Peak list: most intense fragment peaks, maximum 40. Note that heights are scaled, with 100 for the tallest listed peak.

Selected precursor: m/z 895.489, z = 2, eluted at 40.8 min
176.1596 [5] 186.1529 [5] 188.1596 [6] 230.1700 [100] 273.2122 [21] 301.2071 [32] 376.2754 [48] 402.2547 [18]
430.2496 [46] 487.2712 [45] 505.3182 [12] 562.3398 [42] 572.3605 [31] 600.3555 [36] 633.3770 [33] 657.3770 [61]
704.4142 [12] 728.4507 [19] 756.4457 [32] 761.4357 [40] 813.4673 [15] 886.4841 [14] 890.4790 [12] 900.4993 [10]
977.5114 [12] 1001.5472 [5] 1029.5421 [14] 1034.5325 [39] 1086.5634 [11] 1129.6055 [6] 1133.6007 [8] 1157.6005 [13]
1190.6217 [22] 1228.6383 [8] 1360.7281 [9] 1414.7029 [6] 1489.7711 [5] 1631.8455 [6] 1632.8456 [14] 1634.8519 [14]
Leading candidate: [TMT6plex]-AEGLGVGSEGAAGEK[TMT6plex]
Est. probability: 0.99
Elemental formula: C70[13C]8H130N18[15N]2O27
Monoisotopic mass: 1788.9623 Da
Matched intensity: 94%
Bond coverage: 14 of 14
Precursor neutral mass: 1788.963 Da
Residues whose order the peaks leave open: none
Ion assignments:
376.28	y1
505.32	y2
562.34	y3
633.38	y4
704.41	y5
761.44	y6
890.48	y7
977.51	y8
1034.53	y9
1133.60	y10
1190.62	y11
1360.73	y13
1489.77	y14
301.21	b1
430.25	b2
487.27	b3
600.36	b4
657.38	b5
756.45	b6
813.47	b7
900.50	b8
1029.54	b9
1086.56	b10
1157.60	b11
1228.64	b12
1414.70	b14
273.21	a1
402.25	a2
572.36	a4
728.45	a6
1001.55	a9
1129.61	a11
886.48	precursor-H2O++
230.17	whole tag

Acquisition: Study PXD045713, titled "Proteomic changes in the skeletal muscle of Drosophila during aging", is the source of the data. Taxonomy: Drosophila melanogaster. Recorded for this sample: run type: fraction series; strain: w1118; material: thorax (skeletal muscle), male; mixed conditions: age 1 week and 8 weeks; fraction: 6. The sample was digested using trypsin. Instrument used: Orbitrap Fusion. Fragmentation used: HCD.